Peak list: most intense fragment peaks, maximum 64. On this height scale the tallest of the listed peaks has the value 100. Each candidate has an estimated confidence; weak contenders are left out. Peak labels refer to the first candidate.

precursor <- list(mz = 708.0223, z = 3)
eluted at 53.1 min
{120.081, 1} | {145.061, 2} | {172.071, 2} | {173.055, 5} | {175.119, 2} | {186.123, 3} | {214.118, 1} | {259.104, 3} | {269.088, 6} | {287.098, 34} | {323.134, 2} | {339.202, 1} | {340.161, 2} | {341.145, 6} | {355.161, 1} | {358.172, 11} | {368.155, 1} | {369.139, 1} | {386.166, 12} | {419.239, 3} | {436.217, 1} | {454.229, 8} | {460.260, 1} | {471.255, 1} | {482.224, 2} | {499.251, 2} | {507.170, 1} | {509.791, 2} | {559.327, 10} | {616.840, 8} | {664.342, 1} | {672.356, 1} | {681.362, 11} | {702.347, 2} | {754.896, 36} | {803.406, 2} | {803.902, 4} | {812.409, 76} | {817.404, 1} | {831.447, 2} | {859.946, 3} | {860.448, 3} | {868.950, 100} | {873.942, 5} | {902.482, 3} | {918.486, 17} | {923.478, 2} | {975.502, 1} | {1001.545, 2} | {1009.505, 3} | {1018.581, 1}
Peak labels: 120.081 F immonium; 145.061 a2; 172.071 int GN; 173.055 b2; 175.119 y1; 186.123 int NV-28; 214.118 int NV; 259.104 a3; 269.088 b3-18; 287.098 b3; 358.172 a4; 368.155 b4-18; 369.139 b4-17; 386.166 b4; 419.239 y3; 460.260 y8^2+; 471.255 a5; 482.224 b5-17; 499.251 b5; 507.170 int DFED; 509.791 y9^2+; 559.327 y10^2+; 616.840 y11^2+; 672.356 y12-18^2+; 681.362 y12^2+; 702.347 prec-17^3+; 754.896 y13^2+; 803.406 y14-18^2+; 803.902 y14-17^2+; 812.409 y14^2+; 831.447 y7-17; 859.946 y15-18^2+; 860.448 y15-18^2+ M+1; 868.950 y15^2+; 902.482 y8-17; 918.486 y16^2+; 975.502 y17^2+; 1001.545 y9-17; 1018.581 y9
Suggested sequence: DGNVLDFEDVVASSVRPFR, probability 99%
Modified residues: none
Elemental formula: C93H144N26O31
Intensity explained: 92%
Observed mass: 2121.045 Da

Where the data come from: Protein digestion was performed with trypsin. Spectra were recorded on LTQ Orbitrap Elite using HCD fragmentation.